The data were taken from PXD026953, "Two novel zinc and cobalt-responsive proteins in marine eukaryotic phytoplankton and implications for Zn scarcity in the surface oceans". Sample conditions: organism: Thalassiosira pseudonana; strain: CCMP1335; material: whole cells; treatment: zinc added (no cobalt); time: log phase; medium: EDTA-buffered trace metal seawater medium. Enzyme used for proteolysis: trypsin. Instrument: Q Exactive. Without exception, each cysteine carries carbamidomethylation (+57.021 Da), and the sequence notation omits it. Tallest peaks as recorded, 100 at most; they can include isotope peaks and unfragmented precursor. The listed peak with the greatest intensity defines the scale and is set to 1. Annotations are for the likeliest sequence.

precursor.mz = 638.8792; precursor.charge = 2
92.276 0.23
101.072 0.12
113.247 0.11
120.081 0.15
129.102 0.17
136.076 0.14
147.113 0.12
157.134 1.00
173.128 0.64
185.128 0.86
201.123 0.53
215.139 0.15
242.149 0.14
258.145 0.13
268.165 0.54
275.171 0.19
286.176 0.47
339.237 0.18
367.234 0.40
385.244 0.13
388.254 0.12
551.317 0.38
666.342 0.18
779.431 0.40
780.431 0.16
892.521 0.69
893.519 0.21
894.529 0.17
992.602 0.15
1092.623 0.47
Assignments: 157.134 a2, 185.128 b2, 892.521 y7, 173.128 internal TV-CO, 268.165 b3-H2O, 201.123 internal TV, 286.176 b3, 1092.623 y9, 779.431 y6, 367.234 b4-H2O, 551.317 y4, 893.519 y7 isotope, 275.171 y2, 666.342 y5, 129.102 y1-H2O, 894.529 y7 2nd isotope, 780.431 y6 isotope, 215.139 internal LT, 242.149 internal LQ, 136.076 Y immonium, 258.145 y2-NH3, 385.244 b4, 147.113 y1, 388.254 y3, 101.072 Q immonium
Peptide: ALTVLLDYLQK - 0.99
PTMs: none
Elemental formula: C60H101N13O17
Theoretical neutral mass: 1275.7438 Da
Precursor error: +0.0 ppm
Intensity explained: 91%
Cleavages seen: 9 of 10
Protein match: 40S ribosomal protein S12 (THAPSDRAFT_37628, B8CDP0)
Location: 99-109
Residues whose order the peaks leave open: A1-L2